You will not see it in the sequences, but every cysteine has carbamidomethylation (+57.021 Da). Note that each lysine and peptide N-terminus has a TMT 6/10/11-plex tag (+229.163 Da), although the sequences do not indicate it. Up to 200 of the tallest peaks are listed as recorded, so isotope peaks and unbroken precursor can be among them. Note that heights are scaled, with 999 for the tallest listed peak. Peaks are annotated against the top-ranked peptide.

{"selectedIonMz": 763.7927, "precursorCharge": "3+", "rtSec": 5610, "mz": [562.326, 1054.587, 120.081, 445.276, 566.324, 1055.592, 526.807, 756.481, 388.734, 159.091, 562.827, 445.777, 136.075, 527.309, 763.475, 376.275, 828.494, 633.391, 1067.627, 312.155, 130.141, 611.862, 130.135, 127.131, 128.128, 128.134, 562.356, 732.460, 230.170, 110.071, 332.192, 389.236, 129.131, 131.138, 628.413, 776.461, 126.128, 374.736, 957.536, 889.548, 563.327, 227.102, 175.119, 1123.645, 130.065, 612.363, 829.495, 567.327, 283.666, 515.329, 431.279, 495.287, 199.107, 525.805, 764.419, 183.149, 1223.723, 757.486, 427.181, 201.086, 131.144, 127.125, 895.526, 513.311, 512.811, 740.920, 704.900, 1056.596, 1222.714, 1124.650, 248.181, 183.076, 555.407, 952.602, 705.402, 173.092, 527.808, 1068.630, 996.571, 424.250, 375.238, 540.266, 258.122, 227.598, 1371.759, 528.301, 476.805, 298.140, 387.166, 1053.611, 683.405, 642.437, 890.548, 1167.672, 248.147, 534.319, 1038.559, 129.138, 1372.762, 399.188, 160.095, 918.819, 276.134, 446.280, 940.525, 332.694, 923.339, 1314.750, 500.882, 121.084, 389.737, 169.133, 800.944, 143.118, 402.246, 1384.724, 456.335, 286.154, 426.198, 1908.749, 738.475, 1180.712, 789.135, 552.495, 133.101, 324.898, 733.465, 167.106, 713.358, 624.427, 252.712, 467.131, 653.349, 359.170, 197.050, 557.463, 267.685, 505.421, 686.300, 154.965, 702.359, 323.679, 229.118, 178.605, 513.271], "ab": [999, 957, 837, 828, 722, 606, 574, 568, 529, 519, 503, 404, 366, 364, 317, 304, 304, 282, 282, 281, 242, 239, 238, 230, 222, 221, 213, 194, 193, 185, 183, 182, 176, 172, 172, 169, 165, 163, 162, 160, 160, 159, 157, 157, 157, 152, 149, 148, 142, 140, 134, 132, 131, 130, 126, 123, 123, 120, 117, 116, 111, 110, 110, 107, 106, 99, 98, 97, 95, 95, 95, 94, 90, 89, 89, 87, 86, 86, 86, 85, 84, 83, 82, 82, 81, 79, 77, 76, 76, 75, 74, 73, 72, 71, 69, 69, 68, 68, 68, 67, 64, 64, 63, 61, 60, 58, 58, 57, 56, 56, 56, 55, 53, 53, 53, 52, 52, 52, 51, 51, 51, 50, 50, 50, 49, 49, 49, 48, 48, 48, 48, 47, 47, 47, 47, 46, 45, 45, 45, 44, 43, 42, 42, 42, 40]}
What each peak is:
tag reporter 126.128
tag reporter 127.125
tag reporter 127.131
tag reporter 128.128
tag reporter 128.134
tag reporter 129.131
tag reporter 129.138
tag reporter 130.135
tag reporter 130.141
tag reporter 131.138
tag reporter 131.144
Imm-Y 136.075
Imm-W 159.091
Imm-W 13C 160.095
intact tag 230.170
internal PVD 312.155
y1 376.275
internal NPVD 426.198
b2 456.335
b3 555.407
y2 562.356
b4-H2O 624.427
y3 633.391
b4 642.437
y4 732.460
y4 13C 733.465
b5-H2O 738.475
b5 756.481
b5 13C 757.486
y5 895.526
b7 952.602
y6 996.571
b8 1067.627
b8 13C 1068.630
b9 1180.712
Ranking:
1. LIVSNPVDILTYVAWK	0.99
Chemical formula: C104[13C]8H179N21[15N]2O27 | Precursor mass error: +0.6 ppm | Share of listed intensity explained: 27% | Bonds covered: 13 of 15 | Peptide ends: one end was not made by the enzyme

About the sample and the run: The analysed material came from Mus musculus. Conditions of this sample: strain: C57BL/6N; sex: male and female mixed in TMT set. Protease for the digest: trypsin. MS2 spectra: HCD, acquired on Orbitrap Exploris 240.